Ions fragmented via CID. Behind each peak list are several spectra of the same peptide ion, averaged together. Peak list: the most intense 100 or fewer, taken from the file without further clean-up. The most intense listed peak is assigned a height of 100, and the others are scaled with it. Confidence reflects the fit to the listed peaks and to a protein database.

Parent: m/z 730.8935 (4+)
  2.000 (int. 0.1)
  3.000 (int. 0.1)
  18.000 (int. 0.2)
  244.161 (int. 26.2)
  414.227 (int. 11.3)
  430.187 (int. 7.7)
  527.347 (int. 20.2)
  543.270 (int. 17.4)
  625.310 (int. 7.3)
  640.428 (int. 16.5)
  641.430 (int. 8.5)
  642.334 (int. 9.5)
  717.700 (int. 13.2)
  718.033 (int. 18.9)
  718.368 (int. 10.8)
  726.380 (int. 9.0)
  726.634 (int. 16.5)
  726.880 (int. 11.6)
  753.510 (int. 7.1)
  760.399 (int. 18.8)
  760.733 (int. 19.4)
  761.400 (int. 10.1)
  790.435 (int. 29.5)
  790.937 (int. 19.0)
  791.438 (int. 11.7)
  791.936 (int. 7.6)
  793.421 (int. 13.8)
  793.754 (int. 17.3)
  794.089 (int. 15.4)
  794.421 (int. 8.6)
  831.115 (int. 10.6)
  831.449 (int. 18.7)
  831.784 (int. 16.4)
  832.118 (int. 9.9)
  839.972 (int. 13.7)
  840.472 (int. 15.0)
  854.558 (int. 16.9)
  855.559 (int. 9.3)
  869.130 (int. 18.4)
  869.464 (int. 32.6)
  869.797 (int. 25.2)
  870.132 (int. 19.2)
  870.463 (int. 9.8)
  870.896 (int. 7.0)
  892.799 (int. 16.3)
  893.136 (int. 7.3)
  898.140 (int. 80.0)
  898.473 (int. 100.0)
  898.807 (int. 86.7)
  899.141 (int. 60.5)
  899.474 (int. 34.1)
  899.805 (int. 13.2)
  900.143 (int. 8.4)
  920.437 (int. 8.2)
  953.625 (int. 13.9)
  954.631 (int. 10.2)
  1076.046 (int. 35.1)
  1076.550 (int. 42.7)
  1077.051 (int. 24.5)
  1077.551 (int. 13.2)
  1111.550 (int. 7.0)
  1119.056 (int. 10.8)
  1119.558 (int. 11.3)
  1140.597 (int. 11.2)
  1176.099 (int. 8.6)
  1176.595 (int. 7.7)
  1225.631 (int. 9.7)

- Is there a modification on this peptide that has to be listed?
  Yes, it bears carbamidomethylation on C13.

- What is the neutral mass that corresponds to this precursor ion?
  2919.545 Da, obtained as 4 × (m/z − 1.00728).

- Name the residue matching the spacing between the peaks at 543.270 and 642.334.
  The residue mass of valine (V) is 99.068, which matches the gap of 99.064.

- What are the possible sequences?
  DLSNLVKPEDMVC(+57.02)SEHLVTLLAIVPK, firm

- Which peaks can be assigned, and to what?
  244.161 (y2) | 414.227 (int(SNLV)) | 430.187 (b4) | 527.347 (y5) | 543.270 (b5) | 625.310 (b6-NH3) | 640.428 (y6) | 641.430 (y6 isotope) | 642.334 (b6) | 717.700 (y19^3+) | 718.033 (y19^3+ isotope) | 718.368 (y19^3+ 2nd isotope) | 726.380 (precursor-H2O^4+) | 726.634 (precursor-H2O^4+ isotope) | 726.880 (precursor-H2O^4+ 2nd isotope) | 753.510 (y7) | 760.399 (y20^3+) | 760.733 (y20^3+ isotope) | 790.435 (y14^2+) | 790.937 (y14^2+ isotope) | 791.438 (y14^2+ 2nd isotope) | 791.936 (y14^2+ 3rd isotope) | 793.421 (y21^3+) | 793.754 (y21^3+ isotope) | 794.089 (y21^3+ 2nd isotope) | 794.421 (y21^3+ 3rd isotope) | 831.115 (y22^3+) | 831.449 (y15-NH3^2+) | 839.972 (y15^2+) | 840.472 (y15^2+ isotope) | 854.558 (y8) | 855.559 (y8 isotope) | 869.130 (y23^3+) | 869.464 (y23^3+ isotope) | 869.797 (y23^3+ 2nd isotope) | 870.132 (y23^3+ 3rd isotope) | 898.140 (y24^3+) | 898.473 (y24^3+ isotope) | 898.807 (y24^3+ 2nd isotope) | 899.141 (y24^3+ 3rd isotope) | 953.625 (y9) | 954.631 (y9 isotope) | 1076.046 (y19^2+) | 1076.550 (y19^2+ isotope) | 1077.051 (y19^2+ 2nd isotope) | 1077.551 (y19^2+ 3rd isotope) | 1111.550 (b10)

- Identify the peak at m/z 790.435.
  The identity of the m/z 790.435 peak is y14^2+: the last 14 residues (CSEHLVTLLAIVPK), charge 2+.

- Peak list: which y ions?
  y2, y5, y6, y7, y8, y9, y14, y15, y19, y20, y21, y22, y23 and y24.